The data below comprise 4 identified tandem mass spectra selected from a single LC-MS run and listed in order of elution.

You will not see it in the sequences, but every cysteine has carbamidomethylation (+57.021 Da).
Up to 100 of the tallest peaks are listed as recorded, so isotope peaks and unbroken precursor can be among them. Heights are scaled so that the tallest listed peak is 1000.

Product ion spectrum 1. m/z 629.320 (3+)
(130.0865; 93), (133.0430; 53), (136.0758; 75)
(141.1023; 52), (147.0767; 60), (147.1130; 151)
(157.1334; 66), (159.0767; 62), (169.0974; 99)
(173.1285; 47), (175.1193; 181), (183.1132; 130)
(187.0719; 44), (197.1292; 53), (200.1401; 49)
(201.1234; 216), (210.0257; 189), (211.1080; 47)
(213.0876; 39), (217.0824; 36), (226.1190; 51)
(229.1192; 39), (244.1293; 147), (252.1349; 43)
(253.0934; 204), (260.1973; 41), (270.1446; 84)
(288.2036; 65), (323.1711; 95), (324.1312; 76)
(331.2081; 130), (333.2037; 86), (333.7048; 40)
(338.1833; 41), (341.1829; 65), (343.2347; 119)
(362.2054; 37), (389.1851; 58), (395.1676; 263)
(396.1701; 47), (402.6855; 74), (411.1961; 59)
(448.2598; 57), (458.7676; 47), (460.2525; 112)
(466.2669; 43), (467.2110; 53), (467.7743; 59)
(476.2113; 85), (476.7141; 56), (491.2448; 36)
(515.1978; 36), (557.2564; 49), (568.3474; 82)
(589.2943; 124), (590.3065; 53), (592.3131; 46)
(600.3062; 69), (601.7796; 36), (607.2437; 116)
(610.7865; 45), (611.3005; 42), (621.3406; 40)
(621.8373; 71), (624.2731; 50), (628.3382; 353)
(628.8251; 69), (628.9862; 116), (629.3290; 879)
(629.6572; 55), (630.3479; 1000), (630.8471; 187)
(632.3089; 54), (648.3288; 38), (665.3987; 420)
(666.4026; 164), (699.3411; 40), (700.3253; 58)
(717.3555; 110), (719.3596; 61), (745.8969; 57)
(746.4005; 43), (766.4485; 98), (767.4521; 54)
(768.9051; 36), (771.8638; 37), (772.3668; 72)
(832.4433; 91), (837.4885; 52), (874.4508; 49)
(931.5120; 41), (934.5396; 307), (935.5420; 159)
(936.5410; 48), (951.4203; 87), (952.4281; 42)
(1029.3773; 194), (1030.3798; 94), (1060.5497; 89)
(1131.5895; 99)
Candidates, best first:
- HDAAPDKSEPATPPGAPVK as its M+1 isotope 99%
Formula: C82H129N23O28
Bond coverage: 12 of 18
Order not fixed by the main ion series: P5-D6, K7-E9, P14-A16, P17-V18
Fragment assignments:
130.0865,y1-NH3
147.1130,y1
226.1190,internal PGA
252.1349,internal PPG
253.0934,b2
270.1446,internal PAT
323.1711,internal PPGA
324.1312,b3
333.2037,y7 2+
333.7048,y7 2+ iso1
341.1829,internal PDK
343.2347,y3
395.1676,b4
396.1701,b4 iso1
402.6855,b8-H2O 2+
458.7676,y10-H2O 2+
467.2110,b9-H2O 2+
467.7743,y10 2+
476.2113,b9 2+
476.7141,b9 2+ iso1
557.2564,internal PDKSE
568.3474,y6
601.7796,b12-H2O 2+
607.2437,b6
610.7865,b12 2+
628.9862,parent 3+
665.3987,y7
666.4026,y7 iso1
745.8969,y15 2+
746.4005,y15 2+ iso1
766.4485,y8
767.4521,y8 iso1
771.8638,b16 2+
772.3668,b16 2+ iso1
837.4885,y9
874.4508,y18 2+
934.5396,y10
935.5420,y10 iso1
936.5410,y10 iso2
951.4203,b9
952.4281,b9 iso1

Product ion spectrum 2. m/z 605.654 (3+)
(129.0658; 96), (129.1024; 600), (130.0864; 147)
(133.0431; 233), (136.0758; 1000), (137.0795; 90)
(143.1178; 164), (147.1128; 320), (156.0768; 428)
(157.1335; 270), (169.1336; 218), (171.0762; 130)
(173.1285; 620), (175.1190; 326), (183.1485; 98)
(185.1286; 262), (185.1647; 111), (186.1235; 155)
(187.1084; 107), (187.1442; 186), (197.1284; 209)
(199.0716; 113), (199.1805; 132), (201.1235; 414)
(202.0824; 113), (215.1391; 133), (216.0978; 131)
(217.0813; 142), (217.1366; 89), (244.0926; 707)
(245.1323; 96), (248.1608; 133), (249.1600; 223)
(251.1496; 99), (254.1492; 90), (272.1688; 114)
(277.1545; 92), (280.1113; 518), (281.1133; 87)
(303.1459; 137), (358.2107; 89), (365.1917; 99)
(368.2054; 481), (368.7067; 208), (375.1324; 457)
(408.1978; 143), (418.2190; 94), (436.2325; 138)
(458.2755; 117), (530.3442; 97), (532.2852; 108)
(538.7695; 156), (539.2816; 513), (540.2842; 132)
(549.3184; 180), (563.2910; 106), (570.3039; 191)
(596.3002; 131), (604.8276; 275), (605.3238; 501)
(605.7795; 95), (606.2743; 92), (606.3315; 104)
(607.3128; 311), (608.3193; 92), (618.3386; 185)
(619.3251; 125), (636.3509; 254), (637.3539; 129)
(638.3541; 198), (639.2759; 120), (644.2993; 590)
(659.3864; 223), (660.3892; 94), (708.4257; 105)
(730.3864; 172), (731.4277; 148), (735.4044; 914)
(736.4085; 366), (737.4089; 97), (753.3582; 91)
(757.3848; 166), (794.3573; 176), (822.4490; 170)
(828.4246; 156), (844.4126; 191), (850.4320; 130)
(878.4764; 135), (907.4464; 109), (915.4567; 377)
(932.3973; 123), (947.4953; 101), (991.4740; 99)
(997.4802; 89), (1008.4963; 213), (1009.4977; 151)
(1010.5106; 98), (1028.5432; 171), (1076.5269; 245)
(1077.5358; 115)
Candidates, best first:
- QVHAISLESNPVYQTK as its M+1 isotope 99%
Formula: C80H128N22O26
Bond coverage: 10 of 15
Order not fixed by the main ion series: Q1-H3, L7-E8, S9-N10, Y13-Q14
Fragment assignments:
129.1024,y1-H2O
130.0864,y1-NH3
136.0758,Imm-Y
137.0795,Imm-Y iso1
147.1128,y1
248.1608,y2
358.2107,y3-H2O
365.1917,b3
368.2054,y6 2+
368.7067,y6 2+ iso1
418.2190,b4-H2O
436.2325,b4
532.2852,b5-NH3
539.2816,y4
540.2842,y4 iso1
549.3184,b5
605.3238,parent 3+
618.3386,b6-H2O
619.3251,b6-NH3
636.3509,b6
637.3539,b6 iso1
638.3541,y5
731.4277,b7-H2O
735.4044,y6
736.4085,y6 iso1
737.4089,y6 iso2
878.4764,b8
947.4953,b9-H2O

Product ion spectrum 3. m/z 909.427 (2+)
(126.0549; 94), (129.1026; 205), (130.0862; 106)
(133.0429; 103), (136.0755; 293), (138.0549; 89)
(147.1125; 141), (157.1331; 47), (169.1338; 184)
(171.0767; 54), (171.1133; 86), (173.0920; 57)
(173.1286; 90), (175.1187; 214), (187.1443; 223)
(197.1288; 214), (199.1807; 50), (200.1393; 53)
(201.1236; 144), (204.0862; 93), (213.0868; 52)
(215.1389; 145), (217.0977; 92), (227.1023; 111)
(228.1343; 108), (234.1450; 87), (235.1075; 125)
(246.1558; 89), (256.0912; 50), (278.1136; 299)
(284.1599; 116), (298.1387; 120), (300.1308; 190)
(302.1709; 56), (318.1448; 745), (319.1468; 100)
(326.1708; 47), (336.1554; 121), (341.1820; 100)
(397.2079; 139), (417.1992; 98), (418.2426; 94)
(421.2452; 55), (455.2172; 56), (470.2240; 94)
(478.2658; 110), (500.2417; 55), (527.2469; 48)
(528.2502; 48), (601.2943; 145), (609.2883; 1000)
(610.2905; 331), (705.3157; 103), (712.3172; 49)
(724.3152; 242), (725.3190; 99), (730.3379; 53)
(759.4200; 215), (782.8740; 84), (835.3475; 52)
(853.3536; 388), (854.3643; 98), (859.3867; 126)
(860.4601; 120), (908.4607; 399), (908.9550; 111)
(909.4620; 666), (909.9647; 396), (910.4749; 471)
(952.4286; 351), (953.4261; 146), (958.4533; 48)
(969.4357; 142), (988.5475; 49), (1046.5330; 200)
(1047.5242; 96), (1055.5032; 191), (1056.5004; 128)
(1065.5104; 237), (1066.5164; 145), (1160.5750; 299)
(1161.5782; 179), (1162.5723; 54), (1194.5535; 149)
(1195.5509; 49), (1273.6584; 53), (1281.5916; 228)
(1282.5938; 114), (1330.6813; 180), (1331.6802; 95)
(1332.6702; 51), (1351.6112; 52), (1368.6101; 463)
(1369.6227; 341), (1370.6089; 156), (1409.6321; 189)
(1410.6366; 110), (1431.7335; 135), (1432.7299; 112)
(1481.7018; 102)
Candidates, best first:
- FSTISSELVEDPDYSK as its M+1 isotope 99%
Formula: C80H121N17O31
Bond coverage: 13 of 15
Order not fixed by the main ion series: F1-S2, P12-D13
Fragment assignments:
129.1026,y1-H2O
130.0862,y1-NH3
136.0755,Imm-Y
147.1125,y1
173.1286,internal IS-CO
187.1443,internal TI-CO
197.1288,internal TI-H2O
201.1236,internal IS
213.0868,internal DP
215.1389,internal TI
217.0977,b2-H2O
234.1450,y2
235.1075,b2
284.1599,internal STI-H2O
302.1709,internal STI
318.1448,b3-H2O
319.1468,b3-H2O iso1
336.1554,b3
397.2079,y3
417.1992,internal ISSE
609.2883,y5
610.2905,y5 iso1
724.3152,y6
725.3190,y6 iso1
782.8740,y14-H2O 2+
835.3475,y7-H2O
853.3536,y7
854.3643,y7 iso1
952.4286,y8
953.4261,y8 iso1
1065.5104,y9
1066.5164,y9 iso1
1194.5535,y10
1195.5509,y10 iso1
1281.5916,y11
1282.5938,y11 iso1
1368.6101,y12
1369.6227,y12 iso1
1481.7018,y13

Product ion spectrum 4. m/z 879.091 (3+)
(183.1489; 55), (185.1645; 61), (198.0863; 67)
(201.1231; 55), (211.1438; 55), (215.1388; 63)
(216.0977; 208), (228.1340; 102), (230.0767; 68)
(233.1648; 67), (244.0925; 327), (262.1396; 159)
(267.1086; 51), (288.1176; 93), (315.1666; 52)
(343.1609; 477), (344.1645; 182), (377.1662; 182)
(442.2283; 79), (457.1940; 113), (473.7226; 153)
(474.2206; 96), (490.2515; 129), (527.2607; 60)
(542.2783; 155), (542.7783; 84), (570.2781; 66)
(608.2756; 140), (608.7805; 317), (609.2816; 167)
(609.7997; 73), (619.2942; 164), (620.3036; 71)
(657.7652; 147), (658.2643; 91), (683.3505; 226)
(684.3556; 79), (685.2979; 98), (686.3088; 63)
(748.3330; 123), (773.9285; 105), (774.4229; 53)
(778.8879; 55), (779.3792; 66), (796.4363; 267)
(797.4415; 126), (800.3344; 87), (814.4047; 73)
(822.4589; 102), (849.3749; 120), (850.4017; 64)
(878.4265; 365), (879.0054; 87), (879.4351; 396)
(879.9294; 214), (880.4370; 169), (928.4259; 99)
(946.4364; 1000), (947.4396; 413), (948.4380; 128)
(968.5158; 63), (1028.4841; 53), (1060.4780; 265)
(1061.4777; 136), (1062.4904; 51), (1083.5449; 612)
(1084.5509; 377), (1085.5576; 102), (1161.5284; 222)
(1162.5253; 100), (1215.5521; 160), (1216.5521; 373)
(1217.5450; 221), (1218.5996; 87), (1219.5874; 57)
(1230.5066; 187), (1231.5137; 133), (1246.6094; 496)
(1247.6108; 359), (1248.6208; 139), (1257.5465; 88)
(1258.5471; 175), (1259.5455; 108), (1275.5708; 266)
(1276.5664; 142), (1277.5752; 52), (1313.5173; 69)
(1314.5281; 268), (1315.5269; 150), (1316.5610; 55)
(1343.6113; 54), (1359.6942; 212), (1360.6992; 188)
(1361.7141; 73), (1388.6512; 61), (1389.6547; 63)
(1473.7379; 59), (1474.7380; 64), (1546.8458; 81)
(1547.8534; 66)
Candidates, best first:
- FIEHGVITADYLNTNPTEEIDDK as its M+1 isotope 99%
Formula: C116H176N28O42
Bond coverage: 16 of 22
Order not fixed by the main ion series: F1-H4, G5-V6, T8-A9, D22-K23
Fragment assignments:
198.0863,internal NT-H2O
215.1388,internal IT
216.0977,internal NT
228.1340,internal LN
233.1648,a2
262.1396,y2
267.1086,internal EH
288.1176,internal TAD
377.1662,y3
457.1940,internal PTEE
473.7226,y8 2+
474.2206,y8 2+ iso1
490.2515,y4
527.2607,b4
542.2783,b10 2+
542.7783,b10 2+ iso1
570.2781,internal PTEEI
619.2942,y5
683.3505,b6
684.3556,b6 iso1
748.3330,y6
778.8879,b14-H2O 2+
779.3792,b14-NH3 2+
796.4363,b7
797.4415,b7 iso1
849.3749,y7
928.4259,y8-H2O
946.4364,y8
947.4396,y8 iso1
948.4380,y8 iso2
968.5158,b9
1060.4780,y9
1061.4777,y9 iso1
1062.4904,y9 iso2
1083.5449,b10
1084.5509,b10 iso1
1085.5576,b10 iso2
1161.5284,y10
1162.5253,y10 iso1
1246.6094,b11
1247.6108,b11 iso1
1248.6208,b11 iso2
1257.5465,y11-H2O
1258.5471,y11-NH3
1259.5455,y11-NH3 iso1
1275.5708,y11
1276.5664,y11 iso1
1277.5752,y11 iso2
1359.6942,b12
1360.6992,b12 iso1
1361.7141,b12 iso2
1388.6512,y12
1389.6547,y12 iso1
1473.7379,b13
1474.7380,b13 iso1

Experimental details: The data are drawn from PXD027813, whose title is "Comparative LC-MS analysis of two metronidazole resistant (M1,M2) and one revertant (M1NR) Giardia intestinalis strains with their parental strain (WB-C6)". Species: Giardia lamblia ATCC 50803. Sample conditions: material: trophozoite cells; medium: TYI-S-33; strain: WB-C6; genotype: parental, metronidazole sensitive. Protease for the digest: trypsin. Instrument: Q Exactive Plus, HCD.